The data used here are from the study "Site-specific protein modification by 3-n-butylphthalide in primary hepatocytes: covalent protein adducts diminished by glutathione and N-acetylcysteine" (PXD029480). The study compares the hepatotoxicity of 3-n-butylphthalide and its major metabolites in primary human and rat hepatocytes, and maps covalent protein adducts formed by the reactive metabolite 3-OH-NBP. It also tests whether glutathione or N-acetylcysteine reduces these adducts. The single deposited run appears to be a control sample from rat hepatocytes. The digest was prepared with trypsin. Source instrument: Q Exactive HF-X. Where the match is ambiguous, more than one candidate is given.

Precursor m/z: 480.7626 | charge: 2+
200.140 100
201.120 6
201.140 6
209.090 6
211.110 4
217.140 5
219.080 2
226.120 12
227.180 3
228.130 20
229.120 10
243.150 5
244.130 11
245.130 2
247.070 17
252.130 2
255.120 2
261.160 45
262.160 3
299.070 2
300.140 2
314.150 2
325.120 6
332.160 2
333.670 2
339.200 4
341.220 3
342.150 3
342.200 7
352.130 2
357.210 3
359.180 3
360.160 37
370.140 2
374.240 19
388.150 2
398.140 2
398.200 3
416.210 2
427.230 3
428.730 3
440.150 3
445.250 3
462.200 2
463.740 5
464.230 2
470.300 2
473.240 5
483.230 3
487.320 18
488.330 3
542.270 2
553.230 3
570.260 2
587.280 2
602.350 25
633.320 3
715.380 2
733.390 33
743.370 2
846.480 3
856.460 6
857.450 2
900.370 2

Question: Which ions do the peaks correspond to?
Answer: 261.160 (y2+ +NK), 374.240 (y3+ +L), 487.320 (y4+ +L), 602.350 (y5+ +D), 733.390 (y6+ +M), 846.480 (y7+ +L), 228.130 (b2+ +NL), 359.180 (b3+ +M), 587.280 (b5+ +DL), 244.130 (y2-NH3+), 357.210 (y3-NH3+), 470.300 (y4-NH3+), 715.380 (y6-H2O+), 211.110 (b2-NH3+), 342.150 (b3-NH3+), 570.260 (b5-NH3+), 200.140 (a2+), 229.120 (internal DL), 245.130 (internal LM), 341.220 (internal LLN), 342.200 (internal DLL), 360.160 (internal LMD), 473.240 (internal LMDL)

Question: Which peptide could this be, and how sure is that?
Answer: NLMDLLNK, firm, 99%

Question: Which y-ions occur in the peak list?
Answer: y2, y3, y4, y5, y6 and y7.

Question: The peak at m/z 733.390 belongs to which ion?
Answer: The ion y6+ accounts for m/z 733.390: the last 6 residues (MDLLNK), charge 1+.